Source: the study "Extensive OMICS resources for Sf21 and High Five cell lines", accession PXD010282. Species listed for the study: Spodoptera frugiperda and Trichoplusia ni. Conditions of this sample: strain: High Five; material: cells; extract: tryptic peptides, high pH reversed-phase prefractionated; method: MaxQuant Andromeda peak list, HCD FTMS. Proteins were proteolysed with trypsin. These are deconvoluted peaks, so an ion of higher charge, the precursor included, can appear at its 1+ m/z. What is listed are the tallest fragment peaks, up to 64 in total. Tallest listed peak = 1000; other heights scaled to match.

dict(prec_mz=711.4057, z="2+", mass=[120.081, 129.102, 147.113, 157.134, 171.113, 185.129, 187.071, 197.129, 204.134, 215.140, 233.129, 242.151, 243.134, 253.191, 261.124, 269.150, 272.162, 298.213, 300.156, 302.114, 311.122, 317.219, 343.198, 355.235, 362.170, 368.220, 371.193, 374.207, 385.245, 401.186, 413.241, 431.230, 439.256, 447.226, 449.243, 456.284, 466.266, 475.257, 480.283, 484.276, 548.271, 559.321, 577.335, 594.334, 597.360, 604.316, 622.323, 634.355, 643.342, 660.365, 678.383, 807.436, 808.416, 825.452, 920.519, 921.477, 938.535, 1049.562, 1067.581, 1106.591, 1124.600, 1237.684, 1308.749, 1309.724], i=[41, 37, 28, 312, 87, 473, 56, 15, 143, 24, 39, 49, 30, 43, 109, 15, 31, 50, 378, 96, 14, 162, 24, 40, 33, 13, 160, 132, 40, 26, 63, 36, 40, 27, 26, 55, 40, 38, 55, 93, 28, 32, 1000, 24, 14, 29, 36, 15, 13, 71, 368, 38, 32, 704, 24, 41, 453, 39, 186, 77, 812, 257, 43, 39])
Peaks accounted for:
- 147.113: y1+ +K
- 204.134: y2+ +G
- 317.219: y3+ +L
- 480.283: y4+ +Y
- 577.335: y5+ +P
- 678.383: y6+ +T
- 825.452: y7+ +F
- 938.535: y8+ +I
- 1067.581: y9+ +E
- 1124.600: y10+ +G
- 1237.684: y11+ +L
- 185.129: b2+ +LA
- 298.213: b3+ +L
- 355.235: b4+ +G
- 484.276: b5+ +E
- 597.360: b6+ +I
- 129.102: y1-H2O+
- 807.436: y7-H2O+
- 920.519: y8-H2O+
- 1049.562: y9-H2O+
- 1106.591: y10-H2O+
- 466.266: b5-H2O+
- 157.134: a2+
- 456.284: a5+
- 171.113: internal-LG
- 187.071: internal-GE
- 215.140: internal-EI-CO
- 233.129: internal-PY-CO
- 242.151: internal-ALG
- 243.134: internal-EI
- 261.124: internal-PY
- 300.156: internal-LGE
- 362.170: internal-TPY
- 371.193: internal-ALGE
- 374.207: internal-PYL
- 413.241: internal-LGEI
- 431.230: internal-PYLG
- 447.226: internal-GEIF
- 475.257: internal-TPYL
- 120.081: imm(F)
Putative peptide: LALGEIFTPYLGK, almost certain
PTMs: none | Protein: Uncharacterized protein LOC113495034 (LOC113495034, A0A7E5VMI8) | Organism: Trichoplusia ni | Observed mass: 1420.797 Da | Residues whose order the peaks leave open: L1-A2